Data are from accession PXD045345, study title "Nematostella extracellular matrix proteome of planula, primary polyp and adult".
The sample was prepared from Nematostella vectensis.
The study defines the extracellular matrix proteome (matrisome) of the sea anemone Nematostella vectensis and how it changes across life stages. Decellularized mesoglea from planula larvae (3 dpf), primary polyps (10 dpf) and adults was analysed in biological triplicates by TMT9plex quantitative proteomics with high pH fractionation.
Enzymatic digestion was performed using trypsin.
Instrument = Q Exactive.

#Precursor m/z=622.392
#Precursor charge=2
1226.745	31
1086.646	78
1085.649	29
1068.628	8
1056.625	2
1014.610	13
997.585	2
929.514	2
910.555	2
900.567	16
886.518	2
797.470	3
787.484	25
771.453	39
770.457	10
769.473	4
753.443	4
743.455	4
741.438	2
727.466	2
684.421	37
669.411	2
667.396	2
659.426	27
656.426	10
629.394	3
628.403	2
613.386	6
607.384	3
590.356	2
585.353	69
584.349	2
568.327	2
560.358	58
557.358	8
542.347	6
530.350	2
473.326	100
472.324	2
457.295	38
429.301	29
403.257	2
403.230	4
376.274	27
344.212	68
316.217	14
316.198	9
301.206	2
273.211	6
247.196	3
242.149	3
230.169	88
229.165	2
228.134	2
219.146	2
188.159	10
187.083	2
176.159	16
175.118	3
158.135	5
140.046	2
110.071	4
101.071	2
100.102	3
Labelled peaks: 376.274 y1 +K(+229.16), 473.326 y2 +P, 560.358 y3 +S, 659.426 y4 +V, 787.484 y5 +Q, 900.567 y6 +I, 344.212 b1 +(+229.16)-N, 457.295 b2 +I, 585.353 b3 +Q, 684.421 b4 +V, 771.453 b5 +S, 542.347 y3-H2O, 769.473 y5-H2O, 770.457 y5-NH3, 568.327 b3-NH3, 667.396 b4-NH3, 753.443 b5-H2O, 316.217 a1, 429.301 a2, 557.358 a3, 656.426 a4, 743.455 a5, 613.386 prec-H2O++, 228.134 int QV, 242.149 int IQ, 101.071 immonium Q, 230.169 whole tag
Putative IDs:
1. (+229.16)-NIQVSPK(+229.16)	high
PTMs: a TMT 6/10/11-plex tag on the N-terminus and a TMT 6/10/11-plex tag on K7; Formula: C50[13C]8H100N12[15N]2O15; Backbone bonds with an ion: 6 of 6; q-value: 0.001; Protein: Heat shock 70 kDa protein 14 (NEMVEDRAFT_v1g79267, A7RF55); Organism: Nematostella vectensis; Precursor neutral mass: 1242.769 Da